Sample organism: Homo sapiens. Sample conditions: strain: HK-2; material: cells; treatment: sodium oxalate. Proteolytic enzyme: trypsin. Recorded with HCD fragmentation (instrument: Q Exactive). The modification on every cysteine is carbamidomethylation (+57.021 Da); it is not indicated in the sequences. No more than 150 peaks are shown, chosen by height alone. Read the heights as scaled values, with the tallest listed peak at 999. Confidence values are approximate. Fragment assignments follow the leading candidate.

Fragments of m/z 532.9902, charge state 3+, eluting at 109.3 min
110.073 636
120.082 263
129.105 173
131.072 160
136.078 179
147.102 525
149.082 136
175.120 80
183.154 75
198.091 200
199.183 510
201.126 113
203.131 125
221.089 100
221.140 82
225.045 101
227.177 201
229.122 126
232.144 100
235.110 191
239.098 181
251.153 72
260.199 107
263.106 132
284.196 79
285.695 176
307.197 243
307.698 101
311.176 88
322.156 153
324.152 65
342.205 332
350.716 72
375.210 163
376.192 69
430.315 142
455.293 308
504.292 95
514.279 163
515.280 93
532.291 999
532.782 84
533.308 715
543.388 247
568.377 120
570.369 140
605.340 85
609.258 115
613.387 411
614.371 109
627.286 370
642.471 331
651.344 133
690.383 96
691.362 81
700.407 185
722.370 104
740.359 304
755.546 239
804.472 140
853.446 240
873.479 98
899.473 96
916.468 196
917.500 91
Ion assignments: {"175.120": "y1 +R", "232.144": "y2 +G", "613.387": "y5 +PIK[+43.0058]", "307.197": "y5++", "700.407": "y6 +S", "350.716": "y6++", "227.177": "b2 +II", "455.293": "b4 +LD", "568.377": "b5 +L", "342.205": "y6-NH3++", "899.473": "y8-NH3", "199.183": "a2", "307.698": "y5++ M+1"}
Best match: IILDLISESPIK[+43.0058]GR - 0.90
Formula: C71H125N19O22
Precursor mass error: +15.1 ppm
Bonds covered: 7 of 13
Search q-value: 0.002
Protein: Heterogeneous nuclear ribonucleoprotein K (HNRNPK, P61978)
Species: Homo sapiens
Observed mass: 1595.949 Da